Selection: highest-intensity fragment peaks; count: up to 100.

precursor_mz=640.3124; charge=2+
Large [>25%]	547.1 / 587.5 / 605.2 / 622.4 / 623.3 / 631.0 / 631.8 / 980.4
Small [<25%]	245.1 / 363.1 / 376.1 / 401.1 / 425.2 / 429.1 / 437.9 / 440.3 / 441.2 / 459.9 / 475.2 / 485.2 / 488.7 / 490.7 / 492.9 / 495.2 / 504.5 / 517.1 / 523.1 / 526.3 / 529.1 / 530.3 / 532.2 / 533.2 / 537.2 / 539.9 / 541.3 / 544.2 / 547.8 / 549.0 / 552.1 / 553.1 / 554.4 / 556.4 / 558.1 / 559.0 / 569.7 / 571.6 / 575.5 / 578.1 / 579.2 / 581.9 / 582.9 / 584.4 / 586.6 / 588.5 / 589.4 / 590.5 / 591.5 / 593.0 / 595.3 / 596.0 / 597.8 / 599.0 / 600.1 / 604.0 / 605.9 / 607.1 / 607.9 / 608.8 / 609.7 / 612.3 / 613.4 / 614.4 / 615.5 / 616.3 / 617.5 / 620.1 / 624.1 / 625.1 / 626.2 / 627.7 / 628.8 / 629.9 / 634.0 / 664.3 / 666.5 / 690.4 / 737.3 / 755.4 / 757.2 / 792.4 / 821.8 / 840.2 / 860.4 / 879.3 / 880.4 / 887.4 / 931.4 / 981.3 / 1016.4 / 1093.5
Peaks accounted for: 664.3 y6, 792.4 y7, 879.3 y8, 440.3 y8++, 980.4 y9, 1093.5 y10, 547.1 y10++, 401.1 b4, 616.3 b6, 860.4 b8, 931.4 b9, 532.2 y5-NH3, 631.0 parent-H2O++, 880.4 y8 isotope, 981.3 y9 isotope
Proposed sequence: SVITSQDEAMAK (firm, 99%)
Molecular formula: C52H90N14O21S | Calculated mass: 1278.6126 Da | Precursor error: -1.8 ppm | Cleavages seen: 7 of 11 | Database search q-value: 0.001 | Residues the ladder does not order: S1-V2, D7-E8, M10-K12

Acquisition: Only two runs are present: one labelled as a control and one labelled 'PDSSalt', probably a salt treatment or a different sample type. Digestion protease: trypsin. Fragment ions were generated by CID. Fragment masses are of low resolution, good to about 0.5 m/z.